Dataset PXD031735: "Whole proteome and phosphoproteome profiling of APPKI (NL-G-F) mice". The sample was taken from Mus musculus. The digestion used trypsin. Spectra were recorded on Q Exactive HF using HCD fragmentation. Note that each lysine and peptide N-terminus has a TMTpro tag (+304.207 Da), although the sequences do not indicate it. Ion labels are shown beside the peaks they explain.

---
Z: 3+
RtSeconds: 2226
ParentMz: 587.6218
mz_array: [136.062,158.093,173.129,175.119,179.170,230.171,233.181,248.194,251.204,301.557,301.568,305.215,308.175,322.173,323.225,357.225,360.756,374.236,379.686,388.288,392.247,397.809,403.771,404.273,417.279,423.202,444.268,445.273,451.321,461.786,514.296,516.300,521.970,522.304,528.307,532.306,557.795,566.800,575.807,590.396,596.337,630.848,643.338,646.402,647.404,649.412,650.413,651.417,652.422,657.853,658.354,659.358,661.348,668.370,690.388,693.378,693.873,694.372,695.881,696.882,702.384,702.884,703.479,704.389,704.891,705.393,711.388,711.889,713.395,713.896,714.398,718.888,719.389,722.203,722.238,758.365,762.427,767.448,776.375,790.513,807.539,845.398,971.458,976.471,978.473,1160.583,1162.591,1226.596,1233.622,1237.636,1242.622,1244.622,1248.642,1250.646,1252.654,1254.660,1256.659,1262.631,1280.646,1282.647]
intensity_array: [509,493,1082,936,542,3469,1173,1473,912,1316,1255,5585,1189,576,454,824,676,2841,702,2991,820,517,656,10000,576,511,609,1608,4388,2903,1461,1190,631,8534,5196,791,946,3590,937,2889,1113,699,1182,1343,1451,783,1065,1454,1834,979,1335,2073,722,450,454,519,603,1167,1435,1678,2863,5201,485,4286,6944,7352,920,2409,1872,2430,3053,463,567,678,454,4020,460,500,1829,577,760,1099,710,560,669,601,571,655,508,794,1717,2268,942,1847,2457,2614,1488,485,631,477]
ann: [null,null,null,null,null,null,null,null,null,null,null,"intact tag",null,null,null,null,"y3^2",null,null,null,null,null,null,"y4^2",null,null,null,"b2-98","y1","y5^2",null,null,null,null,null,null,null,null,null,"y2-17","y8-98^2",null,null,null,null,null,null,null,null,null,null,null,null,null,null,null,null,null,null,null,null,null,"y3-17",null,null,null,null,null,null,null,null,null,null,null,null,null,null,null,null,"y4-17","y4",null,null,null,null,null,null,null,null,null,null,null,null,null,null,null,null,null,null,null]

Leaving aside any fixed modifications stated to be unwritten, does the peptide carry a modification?
Yes. Modification(s): phosphorylation on S1 and phosphorylation on S3.

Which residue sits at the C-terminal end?
Lysine, i.e. K.

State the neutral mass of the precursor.
Subtract 1.00728 from the m/z and multiply the result by 3: 1759.844 Da.

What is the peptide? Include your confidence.
- S(ph)AS(ph)EDSIRK: 0.90

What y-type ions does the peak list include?
y1, y3, y4 and y5.

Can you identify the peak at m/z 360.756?
It is y3^2 at m/z 360.756: the last 3 residues (IRK), charge 2+.